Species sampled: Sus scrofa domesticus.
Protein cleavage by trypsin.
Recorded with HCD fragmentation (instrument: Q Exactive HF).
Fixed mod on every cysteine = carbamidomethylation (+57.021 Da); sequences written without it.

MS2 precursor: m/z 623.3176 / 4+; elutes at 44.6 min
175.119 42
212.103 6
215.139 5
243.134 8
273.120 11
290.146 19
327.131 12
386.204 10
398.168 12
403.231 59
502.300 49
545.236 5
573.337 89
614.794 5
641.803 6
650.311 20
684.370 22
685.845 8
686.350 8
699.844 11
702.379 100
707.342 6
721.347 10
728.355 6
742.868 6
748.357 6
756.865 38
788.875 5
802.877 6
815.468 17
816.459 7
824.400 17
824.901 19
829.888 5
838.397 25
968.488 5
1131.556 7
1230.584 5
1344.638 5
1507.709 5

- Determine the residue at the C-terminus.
  Residue: arginine (R).

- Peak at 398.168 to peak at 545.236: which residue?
  A difference of 147.068 is observed; it matches phenylalanine (F), residue mass 147.068.

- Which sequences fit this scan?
  * APNDFKLHDFNVGGYIEAVLDR (prob. 0.99)

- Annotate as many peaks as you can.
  {"y1": 175.119, "int PN": 212.103, "int IE-28": 215.139, "int IE": 243.134, "y2-17": 273.120, "y2": 290.146, "int PND": 327.131, "y3-17": 386.204, "b4": 398.168, "y3": 403.231, "y4": 502.300, "b5": 545.236, "y5": 573.337, "b11-17^2+": 641.803, "b11^2+": 650.311, "y6-18": 684.370, "b12^2+": 699.844, "y6": 702.379, "b13^2+": 728.355, "b14-17^2+": 748.357, "b14^2+": 756.865, "y7": 815.468, "b15-17^2+": 829.888, "b15^2+": 838.397}